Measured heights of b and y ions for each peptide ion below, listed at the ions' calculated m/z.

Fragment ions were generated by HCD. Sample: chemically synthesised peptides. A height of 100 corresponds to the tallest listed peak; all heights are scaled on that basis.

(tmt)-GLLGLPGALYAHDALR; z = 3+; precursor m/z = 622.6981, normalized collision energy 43
175.119 30 y(1)
287.192 6 b(1)
288.203 4 y(2)
306.167 11 y(5)(2+)
341.685 4 y(6)(2+)
359.240 26 y(3)
400.276 28 b(2)
423.217 5 y(7)(2+)
474.267 22 y(4)
513.360 24 b(3)
570.381 100 b(4)
611.326 15 y(5)
682.363 27 y(6)
683.465 50 b(5)
837.540 12 b(7)
845.426 32 y(7)
908.577 13 b(8)
958.510 9 y(8)
1021.661 4 b(9)
1029.548 3 y(9)
1183.622 5 y(11)

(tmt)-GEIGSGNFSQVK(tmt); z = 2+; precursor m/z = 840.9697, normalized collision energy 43
287.192 25 b(1)
376.276 55 y(1)
416.234 100 b(2)
475.344 23 y(2)
529.318 22 b(3)
586.340 17 b(4)
603.403 7 y(3)
673.372 11 b(5)
690.435 11 y(4)
730.393 9 b(6)
837.503 4 y(5)
844.436 26 b(7)
951.546 1 y(6)
991.505 8 b(8)
1008.568 3 y(7)
1078.537 6 b(9)
1152.621 4 y(9)
1206.595 5 b(10)
1265.705 1 y(10)
1305.664 1 b(11)

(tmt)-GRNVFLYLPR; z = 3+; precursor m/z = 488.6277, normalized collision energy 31
175.119 23 y(1)
222.150 19 b(2)(2+)
272.172 15 y(2)
274.663 1 y(4)(2+)
279.172 23 b(3)(2+)
328.706 8 b(4)(2+)
331.205 1 y(5)(2+)
385.256 14 y(3)
402.240 14 b(5)(2+)
404.739 1 y(6)(2+)
458.782 31 b(6)(2+)
540.314 100 b(7)(2+)
548.319 56 y(4)
589.346 2 y(9)(2+)
596.856 62 b(8)(2+)
645.382 8 b(9)(2+)
661.403 49 y(5)
803.473 3 b(5)
808.472 31 y(6)
907.540 13 y(7)
916.557 7 b(6)
1021.583 8 y(8)
1079.620 11 b(7)

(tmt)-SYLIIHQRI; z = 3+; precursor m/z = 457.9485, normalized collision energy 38
132.102 2 y(1)
277.164 24 y(4)(2+)
288.203 6 y(2)
317.202 19 b(1)
333.706 3 y(5)(2+)
416.262 26 y(3)
480.266 81 b(2)
553.320 76 y(4)
593.350 100 b(3)
666.405 34 y(5)
706.434 33 b(4)
779.489 10 y(6)
819.518 4 b(5)

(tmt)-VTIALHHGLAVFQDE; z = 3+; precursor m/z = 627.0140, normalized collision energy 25
148.060 15 y(1)
263.087 46 y(2)
391.146 15 y(3)
432.779 2 b(6)(2+)
501.308 5 b(7)(2+)
529.819 6 b(8)(2+)
538.214 9 y(4)
586.361 17 b(9)(2+)
614.407 2 b(4)
621.880 53 b(10)(2+)
637.283 1 y(5)
671.414 100 b(11)(2+)
727.492 2 b(5)
744.948 38 b(12)(2+)
808.977 30 b(13)(2+)
864.550 4 b(6)
866.491 10 b(14)(2+)

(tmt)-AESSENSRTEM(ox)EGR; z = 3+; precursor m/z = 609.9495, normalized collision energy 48
175.119 40 y(1)
232.140 100 y(2)
301.207 22 b(1)
361.183 21 y(3)
430.250 33 b(2)
517.282 32 b(3)
545.770 14 b(8)(2+)
604.314 33 b(4)
656.283 5 y(11)(2+)
660.815 15 b(10)(2+)
733.357 32 b(5)
847.399 16 b(6)
934.432 11 b(7)

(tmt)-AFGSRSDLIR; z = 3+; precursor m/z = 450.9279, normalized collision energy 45
175.119 100 y(1)
288.203 12 y(2)
301.207 60 b(1)
374.719 7 b(5)(2+)
401.287 41 y(3)
418.235 2 b(6)(2+)
448.276 26 b(2)
475.748 70 b(7)(2+)
505.297 23 b(3)
516.314 10 y(4)
525.788 2 y(9)(2+)
532.290 2 b(8)(2+)
592.329 9 b(4)
603.346 18 y(5)

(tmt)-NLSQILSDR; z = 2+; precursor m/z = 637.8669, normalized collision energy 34
175.119 100 y(1)
290.146 4 y(2)
344.213 27 b(1)
377.178 6 y(3)
457.297 16 b(2)
490.262 6 y(4)
544.329 10 b(3)
603.346 5 y(5)
672.388 33 b(4)
731.405 3 y(6)
785.472 22 b(5)
818.437 12 y(7)
898.556 10 b(6)
931.521 8 y(8)
985.588 3 b(7)
1100.615 17 b(8)

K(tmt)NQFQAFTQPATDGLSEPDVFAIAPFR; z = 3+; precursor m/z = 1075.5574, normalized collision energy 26
175.119 7 y(1)
374.221 5 b(4)(2+)
419.240 63 y(3)
438.250 4 b(5)(2+)
472.308 9 b(2)
473.769 42 b(6)(2+)
490.277 76 y(4)
547.303 33 b(7)(2+)
566.811 14 y(10)(2+)
597.827 28 b(8)(2+)
600.367 18 b(3)
603.361 13 y(5)
661.856 32 b(9)(2+)
674.398 26 y(6)
710.383 9 b(10)(2+)
745.901 7 b(11)(2+)
747.435 15 b(4)
796.425 7 b(12)(2+)
821.467 13 y(7)
875.494 29 b(5)
882.449 17 b(14)(2+)
920.535 16 y(8)
938.991 20 b(15)(2+)
946.531 34 b(6)
951.983 56 y(18)(2+)
982.507 7 b(16)(2+)
1016.013 5 y(19)(2+)
1047.029 5 b(17)(2+)
1093.599 30 b(7)
1132.615 100 y(10)
1194.647 20 b(8)
1261.658 21 y(11)
1322.705 79 b(9)
1348.690 47 y(12)
1518.795 12 y(14)
1633.822 7 y(15)
1734.870 5 y(16)
1902.960 16 y(18)

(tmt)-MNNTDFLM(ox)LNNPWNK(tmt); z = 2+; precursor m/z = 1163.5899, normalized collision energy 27
376.276 33 y(1)
490.319 33 y(2)
773.451 100 y(4)
805.371 67 b(5)

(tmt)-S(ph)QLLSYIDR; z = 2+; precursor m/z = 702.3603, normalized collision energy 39
175.119 100 y(1)
290.146 7 y(2)
397.169 10 b(1)
403.230 5 y(3)
525.227 1 b(2)
566.293 6 y(4)
638.311 8 b(3)
751.395 4 b(4)
766.409 10 y(6)
879.493 7 y(7)
1007.552 6 y(8)

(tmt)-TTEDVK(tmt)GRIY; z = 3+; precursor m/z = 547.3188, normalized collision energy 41
182.081 7 y(1)
295.165 4 y(2)
331.218 12 b(1)
432.266 12 b(2)
433.276 3 y(5)(2+)
451.266 3 y(3)
482.811 50 y(6)(2+)
508.288 11 y(4)
540.324 10 y(7)(2+)
561.308 19 b(3)
566.834 23 b(6)(2+)
595.345 22 b(7)(2+)
604.845 11 y(8)(2+)
655.369 11 y(9)(2+)
676.335 100 b(4)
775.404 11 b(5)
964.614 4 y(6)
1079.641 3 y(7)
1208.684 3 y(8)